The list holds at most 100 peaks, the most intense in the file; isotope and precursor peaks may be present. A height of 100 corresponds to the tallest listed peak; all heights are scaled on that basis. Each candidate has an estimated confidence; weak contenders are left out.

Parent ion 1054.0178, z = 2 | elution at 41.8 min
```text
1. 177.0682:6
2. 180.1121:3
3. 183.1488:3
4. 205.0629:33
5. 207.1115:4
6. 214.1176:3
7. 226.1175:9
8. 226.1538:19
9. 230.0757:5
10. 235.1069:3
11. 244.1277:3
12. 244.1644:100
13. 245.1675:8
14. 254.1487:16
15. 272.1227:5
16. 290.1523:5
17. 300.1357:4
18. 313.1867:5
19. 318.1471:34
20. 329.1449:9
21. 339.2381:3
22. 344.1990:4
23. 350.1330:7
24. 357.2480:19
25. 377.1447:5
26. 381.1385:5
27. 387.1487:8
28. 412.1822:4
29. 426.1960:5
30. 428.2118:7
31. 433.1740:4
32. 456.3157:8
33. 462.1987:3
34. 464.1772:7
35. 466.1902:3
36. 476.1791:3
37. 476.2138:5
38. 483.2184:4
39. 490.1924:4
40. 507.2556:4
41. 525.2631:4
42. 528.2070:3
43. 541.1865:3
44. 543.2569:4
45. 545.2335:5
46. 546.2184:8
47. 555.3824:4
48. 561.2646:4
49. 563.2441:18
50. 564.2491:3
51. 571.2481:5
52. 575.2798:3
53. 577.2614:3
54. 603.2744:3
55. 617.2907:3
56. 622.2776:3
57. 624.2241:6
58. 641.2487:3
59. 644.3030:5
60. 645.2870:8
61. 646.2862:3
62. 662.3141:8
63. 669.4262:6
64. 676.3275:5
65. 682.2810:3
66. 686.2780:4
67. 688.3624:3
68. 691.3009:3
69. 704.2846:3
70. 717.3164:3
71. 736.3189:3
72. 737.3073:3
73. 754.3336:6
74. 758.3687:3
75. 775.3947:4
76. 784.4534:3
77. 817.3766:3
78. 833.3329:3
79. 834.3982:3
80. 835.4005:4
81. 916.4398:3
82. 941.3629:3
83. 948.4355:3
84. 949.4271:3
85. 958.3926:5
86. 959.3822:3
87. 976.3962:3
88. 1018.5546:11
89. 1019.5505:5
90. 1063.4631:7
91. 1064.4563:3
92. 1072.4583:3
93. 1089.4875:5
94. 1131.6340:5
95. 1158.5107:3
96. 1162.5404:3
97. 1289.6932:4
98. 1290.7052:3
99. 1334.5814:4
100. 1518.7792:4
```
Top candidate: M[Oxidation]GLN[Deamidated]GVDNGTISFDNVVIPK
Confidence in the match: 99%
Could also be: n/a
Modifications: oxidation on M1 and deamidation on N4; Formula: C91H147N23O32S; Calculated mass: 2106.0303 Da; Mass error: -4.4 ppm; Intensity explained: 67%; Bonds covered: 15 of 19; Protein: acyl-CoA oxidase (Fjoh_3394, A5FEF7); Measured neutral mass: 2106.021 Da
Peak identities: a2 (177.0682), b2 (205.0629), int SF-CO (207.1115), int NV (214.1176), y2-H2O (226.1538), int DN (230.0757), int SF (235.1069), y2 (244.1644), y2 13C (245.1675), b3-CH4SO (254.1487), int N[Deamidated]GV (272.1227), a3 (290.1523), b3-H2O (300.1357), int NVV (313.1867), b3 (318.1471), int VDN (329.1449), y3-H2O (339.2381), int SFD (350.1330), y3 (357.2480), int FDN (377.1447), int N[Deamidated]GVD (387.1487), b5-CH4SO (426.1960), int DNVV (428.2118), b4 (433.1740), y4 (456.3157), a5 (462.1987), int SFDN (464.1772), int FDNV (476.2138), b5 (490.1924), b6-CH4SO (525.2631), y5 (555.3824), b6-H2O (571.2481), y6 (669.4262), b7-H2O (686.2780), b7 (704.2846), b8-CH4SO (754.3336), y7 (784.4534), b10-H2O (958.3926), b10-NH3 (959.3822), b10 (976.3962), y9 (1018.5546), y9 13C (1019.5505), b11-NH3 (1072.4583), b11 (1089.4875), y10 (1131.6340), b12-H2O (1158.5107), y12 (1289.6932), y12 13C (1290.7052), y14 (1518.7792)

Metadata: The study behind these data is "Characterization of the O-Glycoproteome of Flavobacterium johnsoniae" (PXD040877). Derived from Flavobacterium johnsoniae UW101. Protease for the digest: trypsin. The experiment used Orbitrap Fusion Lumos as its mass spectrometer.